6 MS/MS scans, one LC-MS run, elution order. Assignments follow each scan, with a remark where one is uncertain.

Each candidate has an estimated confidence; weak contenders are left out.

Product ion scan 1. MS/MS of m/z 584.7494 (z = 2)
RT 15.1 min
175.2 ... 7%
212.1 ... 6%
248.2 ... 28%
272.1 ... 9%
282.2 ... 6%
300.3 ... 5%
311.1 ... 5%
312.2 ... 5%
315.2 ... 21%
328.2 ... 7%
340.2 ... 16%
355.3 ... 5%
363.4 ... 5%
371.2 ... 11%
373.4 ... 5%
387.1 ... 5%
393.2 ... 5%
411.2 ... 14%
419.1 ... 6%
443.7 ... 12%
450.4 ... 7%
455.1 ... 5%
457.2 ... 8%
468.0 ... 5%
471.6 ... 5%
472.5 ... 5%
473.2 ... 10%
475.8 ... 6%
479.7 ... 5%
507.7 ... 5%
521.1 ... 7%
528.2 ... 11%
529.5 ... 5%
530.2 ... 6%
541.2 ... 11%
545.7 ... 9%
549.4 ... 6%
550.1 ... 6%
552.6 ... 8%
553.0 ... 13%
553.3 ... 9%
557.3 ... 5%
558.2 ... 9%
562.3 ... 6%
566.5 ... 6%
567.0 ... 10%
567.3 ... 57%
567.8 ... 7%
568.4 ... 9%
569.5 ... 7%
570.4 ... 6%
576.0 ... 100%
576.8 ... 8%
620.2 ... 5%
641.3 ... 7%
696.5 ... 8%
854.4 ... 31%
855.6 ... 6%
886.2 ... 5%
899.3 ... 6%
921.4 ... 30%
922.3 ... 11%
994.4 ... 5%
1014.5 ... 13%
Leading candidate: GPC(+57.02)GTSM(+15.99)VDTK (weak)
Peak annotations: {"248.2": "y2", "315.2": "b3", "473.2": "b5", "576.0": "precursor-H2O++", "696.5": "y6", "854.4": "y8", "855.6": "y8 isotope", "921.4": "b9", "922.3": "b9 isotope", "994.4": "a10", "1014.5": "y9"}

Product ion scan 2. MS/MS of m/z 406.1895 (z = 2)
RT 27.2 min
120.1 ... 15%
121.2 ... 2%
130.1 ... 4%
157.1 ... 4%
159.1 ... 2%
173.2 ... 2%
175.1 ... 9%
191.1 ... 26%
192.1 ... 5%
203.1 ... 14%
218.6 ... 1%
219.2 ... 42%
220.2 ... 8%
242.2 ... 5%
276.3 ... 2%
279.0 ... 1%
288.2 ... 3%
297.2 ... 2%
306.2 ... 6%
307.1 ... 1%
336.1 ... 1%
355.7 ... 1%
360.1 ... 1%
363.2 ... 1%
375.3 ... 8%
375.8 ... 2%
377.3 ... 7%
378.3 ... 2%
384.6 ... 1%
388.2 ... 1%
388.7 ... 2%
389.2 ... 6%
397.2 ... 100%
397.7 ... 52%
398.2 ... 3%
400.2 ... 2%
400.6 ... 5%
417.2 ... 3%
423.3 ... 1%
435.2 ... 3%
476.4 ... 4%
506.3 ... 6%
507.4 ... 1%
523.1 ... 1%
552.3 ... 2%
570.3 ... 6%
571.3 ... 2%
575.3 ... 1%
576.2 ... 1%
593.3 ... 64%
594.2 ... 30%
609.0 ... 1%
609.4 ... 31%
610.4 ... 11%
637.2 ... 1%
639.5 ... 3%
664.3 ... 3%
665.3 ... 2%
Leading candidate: FASEAMR (strong)
Peak annotations: {"157.1": "y1-H2O", "175.1": "y1", "191.1": "a2", "219.2": "b2", "377.3": "y3", "378.3": "y3 isotope", "397.2": "precursor-H2O++", "417.2": "b4-H2O", "435.2": "b4", "593.3": "y5", "594.2": "y5 isotope", "664.3": "y6"}

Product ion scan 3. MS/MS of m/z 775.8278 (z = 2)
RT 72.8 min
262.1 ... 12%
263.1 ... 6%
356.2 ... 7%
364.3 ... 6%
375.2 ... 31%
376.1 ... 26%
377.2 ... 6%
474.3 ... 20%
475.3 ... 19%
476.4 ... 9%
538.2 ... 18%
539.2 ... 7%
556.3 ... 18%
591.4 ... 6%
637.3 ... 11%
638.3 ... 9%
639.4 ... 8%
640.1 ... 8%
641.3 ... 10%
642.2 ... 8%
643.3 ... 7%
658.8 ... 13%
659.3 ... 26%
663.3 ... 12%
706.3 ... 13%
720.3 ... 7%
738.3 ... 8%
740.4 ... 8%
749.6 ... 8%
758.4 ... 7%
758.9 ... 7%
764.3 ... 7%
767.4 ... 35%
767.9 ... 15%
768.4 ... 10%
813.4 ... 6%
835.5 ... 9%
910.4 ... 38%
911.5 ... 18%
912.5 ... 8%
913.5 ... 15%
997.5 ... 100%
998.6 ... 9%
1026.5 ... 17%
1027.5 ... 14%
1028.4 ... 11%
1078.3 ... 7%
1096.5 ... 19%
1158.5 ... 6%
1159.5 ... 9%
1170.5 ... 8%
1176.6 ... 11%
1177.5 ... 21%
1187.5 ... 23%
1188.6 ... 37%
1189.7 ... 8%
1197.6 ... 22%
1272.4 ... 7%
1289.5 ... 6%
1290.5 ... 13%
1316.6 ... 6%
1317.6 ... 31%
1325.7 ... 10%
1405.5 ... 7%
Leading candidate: unknown

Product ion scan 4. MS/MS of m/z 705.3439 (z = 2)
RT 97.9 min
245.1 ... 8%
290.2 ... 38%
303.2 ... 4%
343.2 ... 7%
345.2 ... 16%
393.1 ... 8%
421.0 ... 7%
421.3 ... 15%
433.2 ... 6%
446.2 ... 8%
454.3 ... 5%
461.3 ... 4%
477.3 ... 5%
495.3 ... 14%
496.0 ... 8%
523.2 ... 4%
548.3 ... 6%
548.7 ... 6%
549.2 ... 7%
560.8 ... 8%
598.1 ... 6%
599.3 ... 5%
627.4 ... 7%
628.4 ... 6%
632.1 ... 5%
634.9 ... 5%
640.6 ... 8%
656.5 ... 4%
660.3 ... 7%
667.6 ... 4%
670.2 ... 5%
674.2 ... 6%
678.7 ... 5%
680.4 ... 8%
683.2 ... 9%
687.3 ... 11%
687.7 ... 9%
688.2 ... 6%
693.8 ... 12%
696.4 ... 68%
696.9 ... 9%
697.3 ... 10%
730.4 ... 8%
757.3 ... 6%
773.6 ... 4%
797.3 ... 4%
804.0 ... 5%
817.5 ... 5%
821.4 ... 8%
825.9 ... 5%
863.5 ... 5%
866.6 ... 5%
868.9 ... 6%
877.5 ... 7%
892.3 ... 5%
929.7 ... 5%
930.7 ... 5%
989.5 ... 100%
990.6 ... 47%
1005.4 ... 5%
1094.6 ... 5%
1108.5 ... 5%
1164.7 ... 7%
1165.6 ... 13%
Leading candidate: AAFMPAFEELQR (strong)
Peak annotations: {"290.2": "b3", "303.2": "y2", "393.1": "a4", "421.3": "b4", "495.3": "y8++", "560.8": "y9++", "674.2": "y5", "696.4": "precursor-H2O++", "821.4": "y6", "989.5": "y8", "990.6": "y8 isotope"}

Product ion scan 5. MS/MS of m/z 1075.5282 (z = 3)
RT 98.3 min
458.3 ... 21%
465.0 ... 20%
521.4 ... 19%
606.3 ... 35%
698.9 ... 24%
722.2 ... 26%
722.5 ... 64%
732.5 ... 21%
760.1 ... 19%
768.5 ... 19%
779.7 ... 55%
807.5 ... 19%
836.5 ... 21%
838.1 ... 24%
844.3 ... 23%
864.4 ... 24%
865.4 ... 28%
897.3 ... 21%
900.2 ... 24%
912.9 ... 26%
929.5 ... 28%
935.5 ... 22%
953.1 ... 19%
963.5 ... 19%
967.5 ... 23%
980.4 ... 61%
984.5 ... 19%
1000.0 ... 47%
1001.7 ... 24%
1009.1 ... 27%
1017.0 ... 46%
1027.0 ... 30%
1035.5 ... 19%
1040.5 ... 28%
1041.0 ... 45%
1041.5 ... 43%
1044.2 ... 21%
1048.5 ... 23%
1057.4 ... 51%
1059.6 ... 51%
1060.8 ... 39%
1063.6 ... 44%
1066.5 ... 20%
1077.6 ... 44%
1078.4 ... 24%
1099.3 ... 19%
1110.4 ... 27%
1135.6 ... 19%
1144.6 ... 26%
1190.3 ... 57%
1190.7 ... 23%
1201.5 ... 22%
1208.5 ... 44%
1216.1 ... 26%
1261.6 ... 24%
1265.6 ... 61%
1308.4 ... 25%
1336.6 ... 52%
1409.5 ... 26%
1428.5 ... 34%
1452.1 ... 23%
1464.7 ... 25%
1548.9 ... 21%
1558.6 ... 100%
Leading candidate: ITAPPEQVEQVQQQLAQAGMPASSESTATAR (strong)
Peak annotations: {"606.3": "y6", "768.5": "y16++", "836.5": "b15-H2O++ or b8", "953.1": "y19++", "980.4": "y10", "1000.0": "b19-H2O++", "1009.1": "b19++", "1017.0": "y20++", "1066.5": "y21++", "1077.6": "y11", "1208.5": "y12", "1265.6": "y13", "1336.6": "y14", "1464.7": "y15"}

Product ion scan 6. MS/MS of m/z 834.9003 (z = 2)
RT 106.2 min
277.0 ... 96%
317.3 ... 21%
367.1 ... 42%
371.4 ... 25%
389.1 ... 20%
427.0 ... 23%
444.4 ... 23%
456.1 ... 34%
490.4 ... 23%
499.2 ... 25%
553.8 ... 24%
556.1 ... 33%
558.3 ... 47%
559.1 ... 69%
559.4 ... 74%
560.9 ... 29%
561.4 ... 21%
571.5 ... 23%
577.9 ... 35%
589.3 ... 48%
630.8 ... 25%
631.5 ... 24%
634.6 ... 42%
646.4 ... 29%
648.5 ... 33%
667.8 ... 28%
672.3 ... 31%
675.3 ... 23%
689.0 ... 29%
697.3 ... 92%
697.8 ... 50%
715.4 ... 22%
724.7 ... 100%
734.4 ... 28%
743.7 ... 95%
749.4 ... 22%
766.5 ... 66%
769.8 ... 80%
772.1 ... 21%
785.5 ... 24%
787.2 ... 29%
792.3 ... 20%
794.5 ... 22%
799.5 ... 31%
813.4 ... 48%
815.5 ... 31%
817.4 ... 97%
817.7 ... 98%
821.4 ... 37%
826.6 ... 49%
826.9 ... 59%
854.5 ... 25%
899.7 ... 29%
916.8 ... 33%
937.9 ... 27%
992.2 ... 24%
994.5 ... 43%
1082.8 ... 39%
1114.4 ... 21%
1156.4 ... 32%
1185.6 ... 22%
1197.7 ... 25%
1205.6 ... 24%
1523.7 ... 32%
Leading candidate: no reliable match

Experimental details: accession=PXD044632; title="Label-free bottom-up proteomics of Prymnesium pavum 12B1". Sample species: Prymnesium parvum. The sample: strain: 12B1; material: lyophilized cell pellet; extract: tryptic peptides (urea/SDS lysate). Protein digestion was performed with trypsin. MS2 spectra: CID, acquired on Orbitrap Fusion. Fragment m/z values are accurate only to about 0.5.